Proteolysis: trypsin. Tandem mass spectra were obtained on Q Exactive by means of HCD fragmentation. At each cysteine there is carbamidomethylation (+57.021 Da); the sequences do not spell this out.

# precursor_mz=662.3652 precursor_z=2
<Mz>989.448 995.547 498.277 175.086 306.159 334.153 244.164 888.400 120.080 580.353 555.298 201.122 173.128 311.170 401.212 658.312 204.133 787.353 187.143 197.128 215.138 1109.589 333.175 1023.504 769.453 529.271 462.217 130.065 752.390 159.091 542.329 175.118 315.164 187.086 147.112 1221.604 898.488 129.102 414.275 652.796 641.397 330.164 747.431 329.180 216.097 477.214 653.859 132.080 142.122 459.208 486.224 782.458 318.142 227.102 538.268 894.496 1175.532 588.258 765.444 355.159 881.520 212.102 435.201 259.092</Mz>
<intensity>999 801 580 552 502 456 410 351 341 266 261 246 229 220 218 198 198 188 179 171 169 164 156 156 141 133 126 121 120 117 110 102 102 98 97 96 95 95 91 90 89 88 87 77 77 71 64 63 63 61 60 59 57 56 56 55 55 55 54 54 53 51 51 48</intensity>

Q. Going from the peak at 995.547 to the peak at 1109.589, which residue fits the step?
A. Taking the difference yields 114.042, in agreement with asparagine (N), residue mass 114.043.

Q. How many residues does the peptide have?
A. 12 residues in total.

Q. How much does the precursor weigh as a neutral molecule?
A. 1322.716 Da, where the mass equals 2 times (m/z − 1.00728).

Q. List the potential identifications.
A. LTNPEQVQGLPK
Reliability: 99%

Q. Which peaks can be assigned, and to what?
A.
129.102,y1-H2O
147.112,y1
187.143,a2
197.128,b2-H2O
215.138,b2
244.164,y2
311.170,b3-H2O
329.180,b3
355.159,internal-PEQ
498.277,y9^2
542.329,y5
555.298,y10^2
641.397,y6
769.453,y7
898.488,y8
995.547,y9
1109.589,y10

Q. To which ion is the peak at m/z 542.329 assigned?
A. The annotation at m/z 542.329 is y5, which stands for the last 5 residues (QGLPK), charge 1+.